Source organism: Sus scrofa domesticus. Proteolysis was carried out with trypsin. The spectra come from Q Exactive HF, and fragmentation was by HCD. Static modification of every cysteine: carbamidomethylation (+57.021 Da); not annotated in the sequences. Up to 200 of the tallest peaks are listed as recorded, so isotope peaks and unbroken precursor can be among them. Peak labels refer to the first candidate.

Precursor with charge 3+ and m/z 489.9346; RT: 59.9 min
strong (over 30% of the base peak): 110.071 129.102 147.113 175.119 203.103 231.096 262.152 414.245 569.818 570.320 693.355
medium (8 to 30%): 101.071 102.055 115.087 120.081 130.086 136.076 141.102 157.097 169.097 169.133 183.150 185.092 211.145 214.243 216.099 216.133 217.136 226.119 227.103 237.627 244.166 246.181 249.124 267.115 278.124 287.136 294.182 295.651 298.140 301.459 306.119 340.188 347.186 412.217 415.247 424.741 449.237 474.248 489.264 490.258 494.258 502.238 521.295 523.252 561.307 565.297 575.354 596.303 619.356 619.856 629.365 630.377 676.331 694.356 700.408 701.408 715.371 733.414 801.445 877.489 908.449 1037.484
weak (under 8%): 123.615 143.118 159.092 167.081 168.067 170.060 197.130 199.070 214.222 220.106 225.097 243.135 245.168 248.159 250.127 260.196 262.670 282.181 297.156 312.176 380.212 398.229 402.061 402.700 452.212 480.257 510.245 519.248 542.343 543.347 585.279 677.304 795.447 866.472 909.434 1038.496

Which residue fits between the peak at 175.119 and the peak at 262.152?
The gap is 87.033, which matches serine (S), residue mass 87.032.

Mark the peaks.
102.055	immonium E
175.119	y1
203.103	a2
231.096	b2
262.152	y2
521.295	y10++
561.307	y5
569.818	y11++
570.320	y11++ 13C
619.356	y12++
619.856	y12++ 13C
715.371	y7

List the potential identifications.
TEVPGLRPGVAESR
How sure: 99%

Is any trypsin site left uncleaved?
Count: 0.

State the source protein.
Supervillin (SVIL, A0A8D1RTJ4), residues 241 to 254; number of other genes with the same peptide: 7.

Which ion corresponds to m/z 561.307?
mz=561.307; ion=y5; description=the last 5 residues (VAESR), charge 1+

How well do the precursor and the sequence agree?
The calculated m/z is 489.9353, so the error is -1.5 ppm.